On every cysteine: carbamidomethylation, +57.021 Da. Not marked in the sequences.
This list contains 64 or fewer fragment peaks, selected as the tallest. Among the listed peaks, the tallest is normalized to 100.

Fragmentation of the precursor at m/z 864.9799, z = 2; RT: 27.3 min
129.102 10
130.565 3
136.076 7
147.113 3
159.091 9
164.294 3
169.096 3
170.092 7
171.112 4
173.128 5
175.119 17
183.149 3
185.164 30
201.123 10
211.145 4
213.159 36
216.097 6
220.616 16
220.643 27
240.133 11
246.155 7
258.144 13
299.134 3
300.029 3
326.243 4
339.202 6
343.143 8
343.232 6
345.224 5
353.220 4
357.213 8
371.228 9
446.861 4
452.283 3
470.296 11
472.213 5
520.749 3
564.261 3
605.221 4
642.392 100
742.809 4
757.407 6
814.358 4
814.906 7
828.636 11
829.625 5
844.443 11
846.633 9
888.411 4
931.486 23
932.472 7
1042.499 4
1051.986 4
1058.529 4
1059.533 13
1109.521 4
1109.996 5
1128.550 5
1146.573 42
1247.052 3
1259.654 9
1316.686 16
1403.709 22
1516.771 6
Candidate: LVISGLSQSSDPSIVAR
Chance of being right: 0.99
Not ruled out: n/a
Elemental formula: C74H129N21O26; Matched intensity: 65%; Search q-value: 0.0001; Residues the ladder does not order: L1-V2, S10-D11, P12-I14
Peak identities:
m/z 171.112: internal-GL
m/z 173.128: internal-IS-CO
m/z 175.119: y1
m/z 185.164: a2
m/z 201.123: internal-IS
m/z 213.159: b2
m/z 216.097: internal-SQ
m/z 240.133: internal-ISG-H2O
m/z 246.155: y2
m/z 258.144: internal-ISG
m/z 326.243: b3
m/z 345.224: y3
m/z 357.213: internal-VISG
m/z 371.228: internal-ISGL
m/z 452.283: b5-H2O
m/z 470.296: b5
m/z 642.392: y6
m/z 844.443: y8
m/z 931.486: y9
m/z 1059.533: y10
m/z 1128.550: y11-H2O
m/z 1146.573: y11
m/z 1259.654: y12
m/z 1316.686: y13
m/z 1403.709: y14

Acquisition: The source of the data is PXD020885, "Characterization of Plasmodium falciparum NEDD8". The sample is from Saccharomyces cerevisiae. Experimental condition: strain: BY4741; material: anti-HA immunoprecipitate of cell lysate; genotype: wild type; treatment: anti-HA immunoprecipitation; medium: YPD; extract: in-gel tryptic digest. Protease for the digest: trypsin. The fragmentation method was HCD, and the measurements were made on Q Exactive HF.